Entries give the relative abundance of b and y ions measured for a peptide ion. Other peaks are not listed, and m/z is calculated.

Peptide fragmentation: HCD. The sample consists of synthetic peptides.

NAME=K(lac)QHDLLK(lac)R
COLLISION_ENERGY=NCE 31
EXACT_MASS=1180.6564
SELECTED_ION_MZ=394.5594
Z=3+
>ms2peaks
175.119 ... 39 y1
188.121 ... 5 y2++
233.624 ... 13 b3++
244.663 ... 6 y3++
291.138 ... 68 b4++
301.205 ... 2 y4++
329.182 ... 11 b2
347.680 ... 6 b5++
358.719 ... 1 y5++
375.235 ... 100 y2
404.222 ... 4 b6++
427.248 ... 19 y6++
466.241 ... 19 b3
488.319 ... 90 y3
491.277 ... 5 y7++
504.280 ... 3 b7++
581.268 ... 49 b4
601.403 ... 36 y4
694.352 ... 26 b5
716.430 ... 19 y5
807.436 ... 1 b6

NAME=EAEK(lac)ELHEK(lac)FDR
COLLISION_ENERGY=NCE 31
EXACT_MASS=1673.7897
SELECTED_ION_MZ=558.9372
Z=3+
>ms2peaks
175.119 ... 100 y1
201.087 ... 9 b2
219.111 ... 1 y3++
290.146 ... 6 y2
330.130 ... 1 b3
437.214 ... 12 y3
452.220 ... 48 y6++
455.219 ... 1 b7++
508.762 ... 30 y7++
530.246 ... 1 b4
573.283 ... 43 y8++
637.330 ... 13 y4
673.341 ... 43 y9++
693.333 ... 1 b10++
737.862 ... 21 y10++
766.373 ... 29 y5
772.372 ... 1 b6
773.381 ... 6 y11++
903.432 ... 13 y6
1016.516 ... 8 y7
1038.474 ... 1 b8
1145.559 ... 3 y8

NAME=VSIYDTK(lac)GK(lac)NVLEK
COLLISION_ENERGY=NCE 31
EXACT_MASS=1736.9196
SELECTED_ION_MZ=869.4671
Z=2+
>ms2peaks
147.113 ... 36 y1
187.108 ... 47 b2
276.155 ... 32 y2
300.192 ... 26 b3
389.239 ... 36 y3
463.255 ... 6 b4
488.308 ... 25 y4
530.306 ... 8 y8++
568.795 ... 1 b9++
578.282 ... 5 b5
580.830 ... 8 y9++
602.351 ... 35 y5
625.817 ... 1 b10++
638.343 ... 1 y10++
675.351 ... 1 b11++
679.330 ... 5 b6
719.875 ... 4 y11++
802.467 ... 18 y6
859.488 ... 100 y7
879.446 ... 2 b7
936.467 ... 2 b8
1059.604 ... 47 y8
1136.583 ... 1 b9
1160.652 ... 38 y9
1250.626 ... 2 b10
1275.679 ... 59 y10
1349.695 ... 1 b11
1438.742 ... 40 y11
1551.826 ... 3 y12
1638.859 ... 4 y13

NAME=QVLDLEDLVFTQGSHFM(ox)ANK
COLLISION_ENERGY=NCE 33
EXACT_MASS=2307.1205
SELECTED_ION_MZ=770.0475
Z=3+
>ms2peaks
147.113 ... 17 y1
228.134 ... 60 b2
261.156 ... 21 y2
332.193 ... 25 y3
341.218 ... 13 b3
382.181 ... 4 y6++
425.697 ... 2 y7++
454.208 ... 3 y8++
456.245 ... 12 b4
479.228 ... 16 y4
518.237 ... 5 y9++
568.761 ... 19 y10++
569.329 ... 4 b5
626.297 ... 24 y5
642.296 ... 33 y11++
691.830 ... 23 y12++
748.372 ... 12 y13++
763.356 ... 19 y6
805.885 ... 16 y14++
813.399 ... 12 b7
850.388 ... 13 y7
870.406 ... 10 y15++
907.409 ... 62 y8
926.483 ... 6 b8
926.949 ... 7 y16++
984.462 ... 7 y17++
1035.468 ... 21 y9
1041.004 ... 9 y18++
1136.515 ... 68 y10
1283.584 ... 100 y11
1382.652 ... 29 y12
1495.736 ... 4 y13
1610.763 ... 4 y14

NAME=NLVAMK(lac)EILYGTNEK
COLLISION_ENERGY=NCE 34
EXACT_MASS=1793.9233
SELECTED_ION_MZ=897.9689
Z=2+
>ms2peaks
147.113 ... 62 y1
228.134 ... 88 b2
276.155 ... 18 y2
327.203 ... 100 b3
390.198 ... 49 y3
398.240 ... 44 b4
548.267 ... 82 y5
711.331 ... 73 y6
824.415 ... 53 y7
937.499 ... 35 y8
1066.542 ... 38 y9
1266.658 ... 25 y10
1397.698 ... 30 y11
1468.735 ... 52 y12

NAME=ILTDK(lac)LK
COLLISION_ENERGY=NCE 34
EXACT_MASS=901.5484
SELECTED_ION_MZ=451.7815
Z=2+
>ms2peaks
147.113 ... 31 y1
227.175 ... 14 b2
260.197 ... 27 y2
328.223 ... 1 b3
338.697 ... 1 y5++
460.313 ... 27 y3
575.340 ... 17 y4
643.366 ... 3 b5
676.388 ... 100 y5
789.472 ... 41 y6

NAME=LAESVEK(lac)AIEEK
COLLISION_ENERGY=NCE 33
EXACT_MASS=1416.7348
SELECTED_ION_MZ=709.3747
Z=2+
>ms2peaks
147.113 ... 23 y1
185.128 ... 96 b2
276.155 ... 21 y2
314.171 ... 21 b3
401.203 ... 25 b4
405.198 ... 32 y3
500.271 ... 9 b5
518.282 ... 37 y4
589.319 ... 61 y5
629.314 ... 5 b6
789.435 ... 51 y6
829.430 ... 9 b7
900.467 ... 23 b8
918.478 ... 100 y7
1017.546 ... 37 y8
1104.578 ... 80 y9
1233.621 ... 52 y10
1304.658 ... 22 y11

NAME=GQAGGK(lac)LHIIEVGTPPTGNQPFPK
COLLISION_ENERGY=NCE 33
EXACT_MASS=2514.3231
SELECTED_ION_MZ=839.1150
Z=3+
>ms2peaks
147.113 ... 9 y1
186.087 ... 26 b2
244.166 ... 36 y2
257.124 ... 5 b3
391.234 ... 2 y3
488.287 ... 13 y4
493.259 ... 14 y9++
541.785 ... 100 y10++
571.283 ... 1 b6
588.822 ... 2 b11++
616.345 ... 3 y5
717.391 ... 3 b14++
730.388 ... 2 y6
787.410 ... 9 y7
821.426 ... 14 b8
888.457 ... 10 y8
934.510 ... 15 b9
985.510 ... 45 y9
1047.595 ... 13 b10
1082.563 ... 75 y10
1176.637 ... 18 b11
1183.611 ... 6 y11
1240.632 ... 11 y12
1275.706 ... 10 b12
1332.727 ... 9 b13
1433.775 ... 14 b14
1468.743 ... 2 y14

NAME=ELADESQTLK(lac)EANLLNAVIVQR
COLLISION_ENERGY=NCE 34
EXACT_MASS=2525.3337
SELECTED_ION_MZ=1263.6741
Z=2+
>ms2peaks
175.119 ... 30 y1
243.134 ... 9 b2
303.178 ... 35 y2
314.171 ... 2 b3
402.246 ... 53 y3
429.198 ... 8 b4
515.330 ... 52 y4
558.241 ... 9 b5
614.398 ... 24 y5
645.273 ... 3 b6
685.436 ... 29 y6
799.478 ... 52 y7
874.379 ... 7 b8
912.562 ... 46 y8
987.463 ... 4 b9
1025.647 ... 25 y9
1139.690 ... 54 y10
1187.579 ... 3 b10
1210.727 ... 73 y11
1339.769 ... 100 y12
1539.885 ... 79 y13
1652.969 ... 33 y14
1754.017 ... 31 y15
1882.076 ... 7 y16
1969.108 ... 9 y17

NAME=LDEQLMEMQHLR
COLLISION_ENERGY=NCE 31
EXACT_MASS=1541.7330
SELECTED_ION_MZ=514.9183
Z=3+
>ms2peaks
175.119 ... 100 y1
213.135 ... 15 y3++
229.118 ... 66 b2
288.203 ... 32 y2
342.684 ... 9 y5++
358.161 ... 13 b3
407.205 ... 20 y6++
425.262 ... 38 y3
472.726 ... 26 y7++
486.219 ... 33 b4
529.268 ... 25 y8++
553.320 ... 43 y4
593.297 ... 7 y9++
599.304 ... 1 b5
657.818 ... 6 y10++
684.361 ... 45 y5
715.332 ... 23 y11++
813.404 ... 65 y6
944.444 ... 86 y7
1057.528 ... 18 y8
1185.587 ... 2 y9

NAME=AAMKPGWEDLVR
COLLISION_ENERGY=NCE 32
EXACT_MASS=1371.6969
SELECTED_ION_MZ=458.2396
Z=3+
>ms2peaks
143.081 ... 22 b2
175.119 ... 100 y1
274.122 ... 55 b3
274.187 ... 22 y2
371.689 ... 5 b7++
387.271 ... 15 y3
436.210 ... 16 b8++
502.298 ... 31 y4
550.298 ... 34 y9++
599.800 ... 6 b11++
615.819 ... 12 y10++
631.341 ... 17 y5
742.370 ... 3 b7
817.420 ... 61 y6
874.442 ... 17 y7
971.495 ... 76 y8

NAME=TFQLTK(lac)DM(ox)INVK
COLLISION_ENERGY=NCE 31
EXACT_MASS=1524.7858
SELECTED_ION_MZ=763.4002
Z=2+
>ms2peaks
147.113 ... 100 y1
246.181 ... 18 y2
249.123 ... 28 b2
360.224 ... 31 y3
368.189 ... 9 y6++
377.182 ... 55 b3
468.247 ... 3 y7++
490.266 ... 5 b4
518.771 ... 9 y8++
527.250 ... 4 b8++
583.792 ... 3 b9++
591.314 ... 1 b5
620.344 ... 26 y5
639.342 ... 4 y10++
735.371 ... 62 y6
935.487 ... 37 y7
1036.534 ... 65 y8
1149.618 ... 38 y9
1166.576 ... 1 b9
1277.677 ... 16 y10

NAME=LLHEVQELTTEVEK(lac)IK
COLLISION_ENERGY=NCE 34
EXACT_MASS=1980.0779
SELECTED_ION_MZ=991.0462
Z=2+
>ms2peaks
147.113 ... 30 y1
227.175 ... 4 b2
260.197 ... 20 y2
364.234 ... 100 b3
460.313 ... 39 y3
481.769 ... 3 b8++
493.277 ... 80 b4
589.356 ... 33 y4
592.345 ... 42 b5
647.338 ... 4 b11++
688.424 ... 20 y5
720.404 ... 21 b6
817.467 ... 11 y6
849.446 ... 30 b7
877.962 ... 35 y14++
918.514 ... 22 y7
934.504 ... 6 y15++
962.531 ... 26 b8
1019.562 ... 35 y8
1063.578 ... 10 b9
1132.646 ... 31 y9
1164.626 ... 4 b10
1261.689 ... 29 y10
1293.668 ... 12 b11
1389.747 ... 34 y11
1392.737 ... 11 b12
1488.816 ... 39 y12
1521.780 ... 12 b13
1617.858 ... 30 y13
1754.917 ... 3 y14